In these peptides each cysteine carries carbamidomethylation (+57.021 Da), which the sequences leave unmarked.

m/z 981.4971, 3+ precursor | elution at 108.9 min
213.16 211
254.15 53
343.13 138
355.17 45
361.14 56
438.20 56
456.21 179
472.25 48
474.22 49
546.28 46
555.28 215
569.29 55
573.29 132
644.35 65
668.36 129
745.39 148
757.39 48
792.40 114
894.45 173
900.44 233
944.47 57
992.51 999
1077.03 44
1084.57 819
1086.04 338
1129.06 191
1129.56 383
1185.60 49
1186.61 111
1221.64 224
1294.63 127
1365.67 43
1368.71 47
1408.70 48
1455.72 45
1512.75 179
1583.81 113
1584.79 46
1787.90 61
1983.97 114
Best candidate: VLSDGTISWPVGFAGSFHPELTGAQNVR
Certainty: 0.90
Other contenders: n/a
Modified residues: none
Molecular formula: C133H200N36O40
Calculated mass: 2941.4723 Da
Explained intensity: 76%
Bond coverage: 13 of 27
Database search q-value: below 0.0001
Precursor neutral mass: 2941.469 Da
Residues whose order the peaks leave open: V1-L2, S3-T6, S8-W9, P10-V11, G12-F13, P19-L21, G23-R28
Fragment assignments:
213.16 211 b2
254.15 53 PVG internal
343.13 138 ?
355.17 45 ?
361.14 56 SDGT internal
438.20 56 ?
456.21 179 ?
472.25 48 PVGFA internal
474.22 49 ?
546.28 46 ?
555.28 215 b6-H2O
569.29 55 PELTGA internal
573.29 132 b6
644.35 65 y6
668.36 129 b7-H2O
745.39 148 y7
757.39 48 ?
792.40 114 y15^2+
894.45 173 y17^2+
900.44 233 ?
944.47 57 ?
992.51 999 y19^2+
1077.03 44 y20-NH3^2+
1084.57 819 y10
1086.04 338 ?
1129.06 191 y21^2+
1129.56 383 y21^2+ iso1
1185.60 49 y22^2+
1186.61 111 ?
1221.64 224 y11
1294.63 127 ?
1365.67 43 y26^2+
1368.71 47 y12
1408.70 48 ?
1455.72 45 y13
1512.75 179 y14
1583.81 113 y15
1584.79 46 ?
1787.90 61 y17
1983.97 114 y19

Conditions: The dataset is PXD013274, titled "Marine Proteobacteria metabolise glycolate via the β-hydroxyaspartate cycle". Sample species: Paracoccus denitrificans PD1222. Digestion protease: trypsin. Spectra were acquired on Q Exactive.